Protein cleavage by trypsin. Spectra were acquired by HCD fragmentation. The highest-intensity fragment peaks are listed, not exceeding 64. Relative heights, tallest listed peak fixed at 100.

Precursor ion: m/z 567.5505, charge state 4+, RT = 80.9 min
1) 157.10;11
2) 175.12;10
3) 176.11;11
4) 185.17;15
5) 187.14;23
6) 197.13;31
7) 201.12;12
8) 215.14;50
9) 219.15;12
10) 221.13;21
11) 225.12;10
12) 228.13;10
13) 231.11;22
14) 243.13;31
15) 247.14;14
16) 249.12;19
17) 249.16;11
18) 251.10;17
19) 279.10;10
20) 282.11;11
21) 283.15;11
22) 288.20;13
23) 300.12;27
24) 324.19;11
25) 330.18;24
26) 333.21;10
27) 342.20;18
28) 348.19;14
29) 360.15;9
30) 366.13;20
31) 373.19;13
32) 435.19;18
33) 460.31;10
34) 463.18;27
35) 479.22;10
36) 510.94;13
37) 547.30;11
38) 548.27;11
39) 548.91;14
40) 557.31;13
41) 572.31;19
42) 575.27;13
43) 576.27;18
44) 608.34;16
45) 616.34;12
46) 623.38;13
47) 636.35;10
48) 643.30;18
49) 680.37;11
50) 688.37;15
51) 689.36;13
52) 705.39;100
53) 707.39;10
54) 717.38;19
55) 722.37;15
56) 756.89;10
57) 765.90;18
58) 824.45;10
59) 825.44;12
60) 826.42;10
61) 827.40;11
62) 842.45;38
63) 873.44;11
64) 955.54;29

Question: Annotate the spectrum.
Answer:
m/z 333.21: y3 +SVK
m/z 608.34: y5 +FQ
m/z 705.39: y6 +P
m/z 842.45: y7 +H
m/z 955.54: y8 +L
m/z 616.34: y10^2+ +YI
m/z 717.38: y12^2+ +SD
m/z 765.90: y13^2+ +P
m/z 510.94: y13^3+
m/z 243.13: b2 +EI
m/z 342.20: b3 +V
m/z 688.37: y6-NH3
m/z 824.45: y7-H2O
m/z 756.89: y13-H2O^2+
m/z 225.12: b2-H2O
m/z 324.19: b3-H2O
m/z 572.31: b5-H2O
m/z 215.14: a2
m/z 219.15: internal VF-CO
m/z 221.13: internal FT-CO
m/z 231.11: internal FT-H2O
m/z 247.14: internal VF
m/z 249.12: internal FT
m/z 251.10: internal DY-CO
m/z 279.10: internal DY
m/z 282.11: internal PSD-H2O
m/z 300.12: internal PSD
m/z 330.18: internal VFT-H2O
m/z 348.19: internal VFT
m/z 366.13: internal SDY
m/z 373.19: internal PFQ
m/z 463.18: internal PSDY
m/z 479.22: internal SDYI
m/z 576.27: internal PSDYI

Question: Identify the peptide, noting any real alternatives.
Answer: {"EIVFTFPSDYILHPFQSVK": 0.99}

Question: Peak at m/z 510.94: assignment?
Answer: Assignment for m/z 510.94: y13^3+, i.e. the last 13 residues (PSDYILHPFQSVK), charge 3+.